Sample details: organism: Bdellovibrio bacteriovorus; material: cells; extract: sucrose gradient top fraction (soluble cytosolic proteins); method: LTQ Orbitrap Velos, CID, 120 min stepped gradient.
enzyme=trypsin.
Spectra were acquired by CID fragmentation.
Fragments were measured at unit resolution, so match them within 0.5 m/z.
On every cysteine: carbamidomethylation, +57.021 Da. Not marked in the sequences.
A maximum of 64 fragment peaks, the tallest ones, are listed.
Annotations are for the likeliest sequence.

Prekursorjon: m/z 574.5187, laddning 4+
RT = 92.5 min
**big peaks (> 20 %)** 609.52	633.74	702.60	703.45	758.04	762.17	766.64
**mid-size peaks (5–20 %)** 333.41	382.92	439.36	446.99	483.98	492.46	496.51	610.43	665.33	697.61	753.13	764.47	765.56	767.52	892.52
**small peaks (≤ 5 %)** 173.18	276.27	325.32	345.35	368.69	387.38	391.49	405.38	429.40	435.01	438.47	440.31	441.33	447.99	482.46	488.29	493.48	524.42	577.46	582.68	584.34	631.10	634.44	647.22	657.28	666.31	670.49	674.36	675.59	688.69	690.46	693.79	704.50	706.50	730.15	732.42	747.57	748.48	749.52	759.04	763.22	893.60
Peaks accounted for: y5 = 657.28, y10++ = 609.52, y11++ +W = 702.60, y12++ +Q = 766.64, b2 +KF = 276.27, b3 +E = 405.38, b5 +YP = 665.33, b5++ = 333.41, b6 +V = 764.47, b7 +Q = 892.52, b7++ = 446.99, b5 M+1 = 666.31, b6 M+1 = 765.56, b7 M+1 = 893.60
Plausible peptides:
1. KFEYPVQWGIDM[Oxidation]QSEHER, 0.99
Modified residues: oxidation on M12
Molecular formula: C102H147N27O32S
Share of listed intensity explained: 44%
Cleavages seen: 7 of 17
Source protein: Asparagine--tRNA ligase (asnS, Q6MP15)
Species: Bdellovibrio bacteriovorus
Order not shown by the fragments: K1-F2, Y4-P5, G9-Q13, S14-R18